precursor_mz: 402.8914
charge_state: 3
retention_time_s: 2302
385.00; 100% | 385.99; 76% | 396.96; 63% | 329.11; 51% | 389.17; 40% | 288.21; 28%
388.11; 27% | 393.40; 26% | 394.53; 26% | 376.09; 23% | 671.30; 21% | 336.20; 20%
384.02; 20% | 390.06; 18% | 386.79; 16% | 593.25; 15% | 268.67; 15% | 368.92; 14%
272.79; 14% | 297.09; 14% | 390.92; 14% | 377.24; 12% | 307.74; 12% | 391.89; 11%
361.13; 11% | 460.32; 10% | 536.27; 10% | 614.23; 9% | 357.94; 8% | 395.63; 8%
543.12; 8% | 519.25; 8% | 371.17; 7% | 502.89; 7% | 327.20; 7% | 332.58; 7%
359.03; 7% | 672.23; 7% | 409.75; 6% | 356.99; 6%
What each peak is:
288.21 y2 +LR
389.17 y3 +T
536.27 y4 +F
268.67 y4(2+)
593.25 y5 +G
297.09 y5(2+)
332.58 y6(2+) +A
327.20 b2 +[Carbamidomethyl]-IR
543.12 b4 +TD
614.23 b5 +A
307.74 b5(2+)
671.30 b6 +G
336.20 b6(2+)
409.75 b7(2+) +F
460.32 b8(2+) +T
371.17 y3-18
396.96 parent-18(3+)
672.23 b6 isotope
Candidate peptides:
1. [Carbamidomethyl]-IRTDAGFTLR (prob. 50%)
2. IRTD[Carbamidomethyl]AGFTLR (prob. 5%)
Localization is not certain.

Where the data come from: The proteins were cleaved with trypsin. Fragmentation by CID. Expect fragment mass errors of up to 0.5 m/z.